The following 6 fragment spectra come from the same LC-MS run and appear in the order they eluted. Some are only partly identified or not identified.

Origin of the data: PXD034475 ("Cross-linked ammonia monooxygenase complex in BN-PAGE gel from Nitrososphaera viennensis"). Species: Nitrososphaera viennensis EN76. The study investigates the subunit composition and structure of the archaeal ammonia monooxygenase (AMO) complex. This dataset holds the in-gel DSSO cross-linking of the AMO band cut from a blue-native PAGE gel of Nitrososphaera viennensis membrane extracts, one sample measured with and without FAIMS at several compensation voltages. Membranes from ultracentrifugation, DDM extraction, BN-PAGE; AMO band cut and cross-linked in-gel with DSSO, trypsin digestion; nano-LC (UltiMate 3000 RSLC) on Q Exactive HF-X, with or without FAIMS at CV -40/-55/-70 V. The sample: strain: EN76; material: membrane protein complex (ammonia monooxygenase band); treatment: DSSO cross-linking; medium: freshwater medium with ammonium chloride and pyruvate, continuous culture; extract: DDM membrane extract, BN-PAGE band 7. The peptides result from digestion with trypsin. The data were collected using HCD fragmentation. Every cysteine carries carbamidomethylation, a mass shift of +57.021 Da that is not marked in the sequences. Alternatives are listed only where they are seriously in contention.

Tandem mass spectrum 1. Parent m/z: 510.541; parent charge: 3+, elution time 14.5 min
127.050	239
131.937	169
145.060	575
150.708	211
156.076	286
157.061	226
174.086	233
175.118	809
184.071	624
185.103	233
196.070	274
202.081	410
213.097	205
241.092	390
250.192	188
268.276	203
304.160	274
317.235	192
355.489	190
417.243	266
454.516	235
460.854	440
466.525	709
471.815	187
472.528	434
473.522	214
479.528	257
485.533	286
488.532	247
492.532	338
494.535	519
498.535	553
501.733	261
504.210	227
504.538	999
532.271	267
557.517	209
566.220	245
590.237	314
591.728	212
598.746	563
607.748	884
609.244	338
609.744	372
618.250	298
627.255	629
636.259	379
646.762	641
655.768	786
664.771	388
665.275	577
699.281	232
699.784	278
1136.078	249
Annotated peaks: 504.538 p-H2O+++ | 607.748 y11++ | 175.118 y1 | 655.768 y13-H2O++ | 627.255 y12-H2O++ | 184.071 b3-H2O | 665.275 y13++ isotope | 145.060 internal-GS | 598.746 y11-H2O++ | 472.528 y14+++ | 202.081 b3 | 241.092 b4-H2O | 664.771 y13++ | 636.259 y12++ | 699.784 y14-H2O++ isotope | 304.160 y2 | 532.271 y4 | 417.243 y3 | 127.050 internal-GS-H2O | 174.086 a3 | 699.281 y14-H2O++
Best match: GGSGGGGGESRDDIER + an aluminium ion in place of three protons (+23.958 Da) (site open)
Probability: 40%
Other contenders: n/a
Observed mass: 1528.601 Da

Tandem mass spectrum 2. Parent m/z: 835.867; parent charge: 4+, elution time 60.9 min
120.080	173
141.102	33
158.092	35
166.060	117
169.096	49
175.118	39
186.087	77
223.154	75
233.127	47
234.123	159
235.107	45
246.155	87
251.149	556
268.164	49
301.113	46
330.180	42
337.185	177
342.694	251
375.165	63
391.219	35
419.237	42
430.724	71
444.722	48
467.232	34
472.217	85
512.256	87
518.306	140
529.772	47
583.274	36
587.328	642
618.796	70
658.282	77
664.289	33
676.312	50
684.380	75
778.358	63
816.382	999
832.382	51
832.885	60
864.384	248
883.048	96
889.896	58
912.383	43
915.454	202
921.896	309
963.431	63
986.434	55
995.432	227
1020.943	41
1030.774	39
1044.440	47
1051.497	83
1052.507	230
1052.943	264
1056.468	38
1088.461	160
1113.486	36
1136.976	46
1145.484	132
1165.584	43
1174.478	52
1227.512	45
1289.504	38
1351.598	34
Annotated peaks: 816.382 y7 | 251.149 b2 | 921.896 y16++ | 1052.943 y18++ | 864.384 y15++ | 1052.507 y9 | 995.432 y17++ | 915.454 y8 | 120.080 Imm-F | 518.306 b5 | 1145.484 y20++ | 246.155 y2 | 1051.497 b9 | 186.087 internal-NA | 223.154 a2 | 618.796 b11++ | 375.165 internal-PYN | 963.431 y17-CH4SO++ | 778.358 y13++ | 832.885 y15-CH4SO++ isotope | 889.896 y16-CH4SO++ | 832.382 y15-CH4SO++ | 676.312 b12++ | 268.164 internal-PAV | 169.096 internal-PA | 444.722 b8++ | 1044.440 y18-NH3++ | 1136.976 y20-NH3++ | 301.113 internal-NAD | 1165.584 y10 | 419.237 b4 | 1020.943 y18-CH4SO++ | 175.118 y1 | 1030.774 y27+++ | 583.274 b10++ | 1113.486 y20-CH4SO++ | 158.092 y1-NH3 | 1351.598 b12 | 141.102 internal-PA-CO
Best match: LHPAVCP(+15.99)PYNADFDGDEM(+15.99)NLHVPQSEEAR
Probability: 35%
Other contenders: LHPAVCPP(+15.99)YNADFDGDEM(+15.99)NLHVPQSEEAR (35%)
The peaks do not settle the modification site.
Observed mass: 3339.439 Da

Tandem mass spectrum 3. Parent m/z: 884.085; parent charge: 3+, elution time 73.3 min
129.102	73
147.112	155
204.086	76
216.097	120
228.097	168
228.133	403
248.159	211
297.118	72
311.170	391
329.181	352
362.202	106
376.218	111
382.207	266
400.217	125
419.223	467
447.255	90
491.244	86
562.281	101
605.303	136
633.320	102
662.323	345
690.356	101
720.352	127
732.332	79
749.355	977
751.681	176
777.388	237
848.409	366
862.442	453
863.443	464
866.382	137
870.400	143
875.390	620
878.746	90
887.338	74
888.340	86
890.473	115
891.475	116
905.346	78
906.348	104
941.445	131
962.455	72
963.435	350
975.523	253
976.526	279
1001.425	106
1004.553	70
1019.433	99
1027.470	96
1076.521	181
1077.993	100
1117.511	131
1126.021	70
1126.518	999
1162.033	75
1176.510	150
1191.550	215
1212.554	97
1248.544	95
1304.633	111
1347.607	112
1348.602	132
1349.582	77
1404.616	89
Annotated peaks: 228.133 b2 | 311.170 b3-H2O | 848.409 y9 | 329.181 b3 | 382.207 b4-H2O | 248.159 y2 | 147.112 y1 | 1348.602 b14 isotope | 1117.511 y23-NH3++ | 720.352 y7 | 400.217 b4 | 216.097 internal-GAS | 1347.607 b14 | 376.218 y3 | 633.320 y6 | 562.281 y5 | 1248.544 b13 | 491.244 y4 | 129.102 y1-H2O | 962.455 y10 | 1126.021 y23++
Best match: INTAPTGDGVNDAVIDLNGASAADQTK + a sodium ion in place of a proton (+21.982 Da) (site open)
Probability: 90%
Other contenders: n/a
Observed mass: 2649.233 Da

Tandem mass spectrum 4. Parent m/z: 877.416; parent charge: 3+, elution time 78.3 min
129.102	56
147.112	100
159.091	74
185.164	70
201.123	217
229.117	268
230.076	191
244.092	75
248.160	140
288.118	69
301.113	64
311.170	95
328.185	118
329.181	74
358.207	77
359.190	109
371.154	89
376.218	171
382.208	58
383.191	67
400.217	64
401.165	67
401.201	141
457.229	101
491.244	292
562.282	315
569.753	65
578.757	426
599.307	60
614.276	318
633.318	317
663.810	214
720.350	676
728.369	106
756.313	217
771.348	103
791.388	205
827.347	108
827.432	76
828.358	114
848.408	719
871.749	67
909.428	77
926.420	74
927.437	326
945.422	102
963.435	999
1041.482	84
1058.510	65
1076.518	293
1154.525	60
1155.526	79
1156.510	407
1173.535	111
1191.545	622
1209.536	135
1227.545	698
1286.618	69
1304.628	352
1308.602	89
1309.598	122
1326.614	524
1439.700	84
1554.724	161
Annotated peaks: 963.435 y10 | 848.408 y9 | 1227.545 b13 | 720.350 y7 | 1191.545 y12 | 1326.614 b14 | 1156.510 b12 | 1304.628 y13 | 927.437 b10 | 633.318 y6 | 562.282 y5 | 1076.518 y11 | 491.244 y4 | 229.117 b2 | 201.123 a2 | 791.388 y8 | 230.076 internal-ND | 376.218 y3 | 1554.724 b16 | 401.201 b4 | 248.160 y2 | 1209.536 b13-H2O | 1309.598 b14-NH3 | 328.185 internal-VID | 1173.535 y12-H2O | 359.190 y3-NH3 | 771.348 b8 | 945.422 y10-H2O | 457.229 internal-IDLN(+0.98) | 147.112 y1 | 1308.602 b14-H2O | 371.154 internal-PTGD | 1041.482 b11 | 1439.700 b15 | 909.428 b10-H2O | 358.207 y3-H2O | 244.092 internal-DQ | 288.118 internal-N(+0.98)TA | 1286.618 y13-H2O | 383.191 b4-H2O | 871.749 p-NH3+++ | 401.165 internal-DLN(+0.98)G | 1058.510 y11-H2O | 301.113 internal-NDA | 599.307 b6 | 129.102 y1-H2O
Best match: IN(+0.98)TAPTGDGVNDAVIDLN(+0.98)GASAADQTK
Probability: 60%
Other contenders: n/a
Observed mass: 2629.226 Da

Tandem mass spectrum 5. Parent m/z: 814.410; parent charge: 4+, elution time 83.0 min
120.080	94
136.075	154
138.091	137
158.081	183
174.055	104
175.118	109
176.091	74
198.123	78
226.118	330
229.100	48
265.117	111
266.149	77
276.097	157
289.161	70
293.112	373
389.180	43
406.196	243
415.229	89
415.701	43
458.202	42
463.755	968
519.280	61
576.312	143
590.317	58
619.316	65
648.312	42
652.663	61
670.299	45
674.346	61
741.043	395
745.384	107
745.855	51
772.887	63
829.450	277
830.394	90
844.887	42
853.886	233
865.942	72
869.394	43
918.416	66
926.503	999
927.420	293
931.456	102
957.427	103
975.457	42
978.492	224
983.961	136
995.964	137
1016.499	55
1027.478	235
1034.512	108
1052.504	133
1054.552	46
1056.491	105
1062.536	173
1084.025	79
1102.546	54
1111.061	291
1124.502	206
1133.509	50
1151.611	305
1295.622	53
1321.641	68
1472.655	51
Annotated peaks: 926.503 y8 | 463.755 y8++ | 293.112 b2 | 226.118 internal-QP | 1151.611 y10 | 1111.061 y20++ | 829.450 y7 | 406.196 b3 | 978.492 y17++ | 1062.536 y19++ | 136.075 Imm-Y | 576.312 y10++ | 265.117 a2 | 175.118 y1 | 1034.512 b10 | 415.229 y7++ | 198.123 internal-QP-CO | 266.149 internal-PPA | 865.942 y15++ | 619.316 y5 | 772.887 y13++ | 519.280 b4 | 590.317 b5 | 1016.499 b10-H2O | 1102.546 y20-NH3++ | 1054.552 y9
Best match: YELLATGTGQPPAPQSVEEIPQPPLQQSTR plus a sodium ion in place of a proton (+21.982 Da), site not determined
Probability: 90%
Other contenders: n/a
Observed mass: 3253.611 Da

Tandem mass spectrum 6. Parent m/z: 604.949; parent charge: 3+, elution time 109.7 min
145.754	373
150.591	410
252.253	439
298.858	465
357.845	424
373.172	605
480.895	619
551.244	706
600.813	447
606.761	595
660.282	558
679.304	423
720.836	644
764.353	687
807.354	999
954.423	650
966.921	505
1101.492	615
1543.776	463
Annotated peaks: 807.354 y7 | 551.244 y9++ | 764.353 y13++ | 954.423 y8 | 720.836 y12++ | 1101.492 y9 | 373.172 b4 | 606.761 y10-H2O++ | 660.282 y6
Best match: DGLSPLEFFFH(+15.99)AM(+15.99)GGR
Probability: 35%
Other contenders: n/a
Observed mass: 1811.825 Da